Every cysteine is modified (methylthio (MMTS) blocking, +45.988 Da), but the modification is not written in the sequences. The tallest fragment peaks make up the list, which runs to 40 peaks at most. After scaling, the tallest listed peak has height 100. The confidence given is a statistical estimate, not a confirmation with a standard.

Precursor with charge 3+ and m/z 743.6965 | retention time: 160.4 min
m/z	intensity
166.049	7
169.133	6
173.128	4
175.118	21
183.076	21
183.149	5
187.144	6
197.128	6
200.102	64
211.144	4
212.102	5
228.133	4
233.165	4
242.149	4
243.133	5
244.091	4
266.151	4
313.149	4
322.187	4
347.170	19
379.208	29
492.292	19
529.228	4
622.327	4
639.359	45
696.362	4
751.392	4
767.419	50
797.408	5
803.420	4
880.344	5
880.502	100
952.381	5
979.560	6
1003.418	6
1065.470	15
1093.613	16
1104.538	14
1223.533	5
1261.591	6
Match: AQFPNTSENM(+15.99)NVLQFLGFR
Assignment confidence: 99%
PTMs: oxidation on M10
Elemental formula: C99H149N27O30S
Calculated monoisotopic mass: 2228.0684 Da
Bonds covered: 10 of 18
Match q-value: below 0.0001
Order not fixed by the main ion series: A1-Q2, P4-M10, N11-V12
Ion assignments:
* 175.12 = y1
* 183.08 = b2-NH3
* 200.10 = b2
* 212.10 = PN internal
* 242.15 = LQ internal
* 244.09 = EN internal
* 313.15 = PNT internal
* 322.19 = y2
* 347.17 = b3
* 379.21 = y3
* 492.29 = y4
* 529.23 = PNTSE internal
* 639.36 = y5
* 767.42 = y6
* 880.50 = y7
* 1093.61 = y9

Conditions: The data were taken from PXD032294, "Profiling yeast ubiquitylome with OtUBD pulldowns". The sample is from Saccharomyces cerevisiae. Experimental condition: material: whole cell lysate, affinity pulldown eluate; medium: YPD; time: mid-exponential phase. The proteins underwent trypsin digestion. Note that the instrument was Q Exactive.